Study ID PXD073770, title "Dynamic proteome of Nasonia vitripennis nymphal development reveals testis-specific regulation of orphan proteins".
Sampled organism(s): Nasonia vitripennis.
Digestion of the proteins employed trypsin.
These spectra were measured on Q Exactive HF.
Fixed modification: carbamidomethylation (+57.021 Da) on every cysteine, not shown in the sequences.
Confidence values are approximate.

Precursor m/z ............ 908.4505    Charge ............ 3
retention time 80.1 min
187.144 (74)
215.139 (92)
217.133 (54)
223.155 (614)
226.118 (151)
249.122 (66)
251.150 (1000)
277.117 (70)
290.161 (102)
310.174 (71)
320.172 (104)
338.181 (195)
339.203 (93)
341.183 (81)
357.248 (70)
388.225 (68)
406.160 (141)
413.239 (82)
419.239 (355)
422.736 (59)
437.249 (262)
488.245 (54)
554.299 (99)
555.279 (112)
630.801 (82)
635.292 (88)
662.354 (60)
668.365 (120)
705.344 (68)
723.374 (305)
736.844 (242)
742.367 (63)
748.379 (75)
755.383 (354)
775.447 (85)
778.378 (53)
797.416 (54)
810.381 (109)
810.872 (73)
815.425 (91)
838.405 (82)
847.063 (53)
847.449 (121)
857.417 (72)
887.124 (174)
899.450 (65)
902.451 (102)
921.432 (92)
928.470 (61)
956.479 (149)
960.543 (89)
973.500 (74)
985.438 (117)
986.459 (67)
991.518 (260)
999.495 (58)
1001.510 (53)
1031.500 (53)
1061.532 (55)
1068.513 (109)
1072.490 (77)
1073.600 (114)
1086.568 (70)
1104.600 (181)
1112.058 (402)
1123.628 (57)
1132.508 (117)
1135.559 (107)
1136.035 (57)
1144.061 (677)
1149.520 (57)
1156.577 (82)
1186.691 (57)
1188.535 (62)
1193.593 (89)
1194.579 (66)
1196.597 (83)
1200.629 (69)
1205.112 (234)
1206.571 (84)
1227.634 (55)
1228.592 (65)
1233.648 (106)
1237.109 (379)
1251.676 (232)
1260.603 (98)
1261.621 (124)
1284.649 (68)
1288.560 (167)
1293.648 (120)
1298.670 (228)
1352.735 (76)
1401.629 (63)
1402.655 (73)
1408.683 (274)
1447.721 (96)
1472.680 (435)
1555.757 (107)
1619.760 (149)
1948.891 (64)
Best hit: HLSVPQLSEIFPDKFM[Oxidation]DSQVFSR (fairly confident)
PTMs: oxidation on M16; Chemical formula: C123H187N31O37S; Monoisotopic mass: 2722.3425 Da; Intensity explained: 66%; Bonds covered: 14 of 22; Protein: Tyrosinase copper-binding domain-containing protein (100116823, A0A7M6UVN2); Position in protein: 138-160; Measured neutral mass: 2722.330 Da; Residues whose order the peaks leave open: P5-Q6, S8-E9, P12-D13, S18-R23
Peak annotations: 223.16 a2 | 226.12 internal PQ | 251.15 b2 | 320.17 b3-H2O | 338.18 b3 | 339.20 internal PQL | 341.18 internal PDK | 388.23 b7 2+ | 419.24 b4-H2O | 422.74 b8-H2O 2+ | 437.25 b4 | 555.28 internal PQLSE | 630.80 y10 2+ | 662.35 b6 | 723.37 y6 | 736.84 y12 2+ | 775.45 b7 | 778.38 y13-CH4SO 2+ | 810.38 y13 2+ | 838.41 y7 | 887.12 parent-CH4SO 3+ | 902.45 parent-H2O 3+ | 973.50 b9-H2O | 985.44 y8 | 991.52 b9 | 999.50 y17-CH4SO 2+ | 1031.50 y17 2+ | 1068.51 y9-CH4SO | 1104.60 b10 | 1112.06 y19-CH4SO 2+ | 1132.51 y9 | 1144.06 y19 2+ | 1193.59 y20 2+ | 1196.60 y10-CH4SO | 1205.11 y21-CH4SO 2+ | 1228.59 y21-NH3 2+ | 1233.65 b11-H2O | 1237.11 y21 2+ | 1251.68 b11 | 1260.60 y10 | 1284.65 y22-H2O 2+ | 1293.65 y22 2+ | 1408.68 y12-CH4SO | 1472.68 y12 | 1555.76 y13-CH4SO | 1619.76 y13 | 1948.89 y16